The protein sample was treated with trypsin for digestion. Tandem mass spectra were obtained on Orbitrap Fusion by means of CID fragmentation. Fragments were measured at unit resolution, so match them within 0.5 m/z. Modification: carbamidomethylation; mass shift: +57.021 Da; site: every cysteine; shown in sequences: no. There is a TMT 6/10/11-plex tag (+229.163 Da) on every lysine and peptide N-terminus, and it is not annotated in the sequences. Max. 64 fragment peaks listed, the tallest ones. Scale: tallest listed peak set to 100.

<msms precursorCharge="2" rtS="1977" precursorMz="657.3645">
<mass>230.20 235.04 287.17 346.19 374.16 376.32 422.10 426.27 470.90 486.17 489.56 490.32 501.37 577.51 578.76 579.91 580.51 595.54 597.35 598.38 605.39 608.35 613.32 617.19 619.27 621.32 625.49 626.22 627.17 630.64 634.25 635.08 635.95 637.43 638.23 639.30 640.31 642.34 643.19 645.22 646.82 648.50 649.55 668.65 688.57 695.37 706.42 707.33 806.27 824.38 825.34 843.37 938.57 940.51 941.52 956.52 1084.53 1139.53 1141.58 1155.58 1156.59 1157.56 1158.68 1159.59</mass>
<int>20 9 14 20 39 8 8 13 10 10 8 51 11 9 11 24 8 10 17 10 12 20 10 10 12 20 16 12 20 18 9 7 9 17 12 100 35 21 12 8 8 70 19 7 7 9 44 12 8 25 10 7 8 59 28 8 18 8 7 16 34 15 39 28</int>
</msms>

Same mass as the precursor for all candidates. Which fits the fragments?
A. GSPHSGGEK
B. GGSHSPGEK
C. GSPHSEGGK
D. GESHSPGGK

C, sequence GSPHSEGGK.

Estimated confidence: 99%
Assigned peaks:
- y_1 +K, 376.32
- y_3 +GG, 490.32
- y_4 +E, 619.27
- y_5 +S, 706.42
- y_6 +H, 843.37
- y_6(2+), 422.10
- y_7 +P, 940.51
- y_7(2+), 470.90
- b_1 +G, 287.17
- b_2 +S, 374.16
- b_4 +PH, 608.35
- b_5 +S, 695.37
- b_6 +E, 824.38
- b_8 +GG, 938.57
- b_6-18, 806.27
- a_2, 346.19
- precursor-18(2+), 648.50
- y_5 isotope, 707.33
- b_6 isotope, 825.34
- y_7 isotope, 941.52